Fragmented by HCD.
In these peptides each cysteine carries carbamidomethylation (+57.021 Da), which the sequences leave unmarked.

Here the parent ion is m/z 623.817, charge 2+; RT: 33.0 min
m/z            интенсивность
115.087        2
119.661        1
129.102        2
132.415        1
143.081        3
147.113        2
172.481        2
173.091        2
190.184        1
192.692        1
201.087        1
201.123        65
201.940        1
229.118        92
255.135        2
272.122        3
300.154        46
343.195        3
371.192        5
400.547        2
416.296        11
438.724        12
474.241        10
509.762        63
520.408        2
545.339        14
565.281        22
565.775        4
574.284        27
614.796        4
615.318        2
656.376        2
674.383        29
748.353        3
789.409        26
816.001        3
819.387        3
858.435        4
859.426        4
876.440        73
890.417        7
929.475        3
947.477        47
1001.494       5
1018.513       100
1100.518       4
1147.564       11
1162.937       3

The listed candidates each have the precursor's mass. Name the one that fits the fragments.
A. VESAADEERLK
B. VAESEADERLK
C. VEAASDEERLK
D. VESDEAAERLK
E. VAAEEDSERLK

Best fit: C

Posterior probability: 99%
Marked peaks: {"147.11": "y1", "416.30": "y3", "545.34": "y4", "674.38": "y5", "789.41": "y6", "876.44": "y7", "438.72": "y7 2+", "947.48": "y8", "474.24": "y8 2+", "1018.51": "y9", "509.76": "y9 2+", "1147.56": "y10", "574.28": "y10 2+", "229.12": "b2", "300.15": "b3", "371.19": "b4", "1100.52": "b10", "129.10": "y1-H2O", "656.38": "y5-H2O", "858.44": "y7-H2O", "1001.49": "y9-NH3", "565.28": "y10-H2O 2+", "201.12": "a2", "343.20": "a4", "115.09": "internal-AA-CO", "143.08": "internal-AA", "173.09": "internal-EA-CO", "201.09": "internal-EA", "272.12": "internal-EAA"}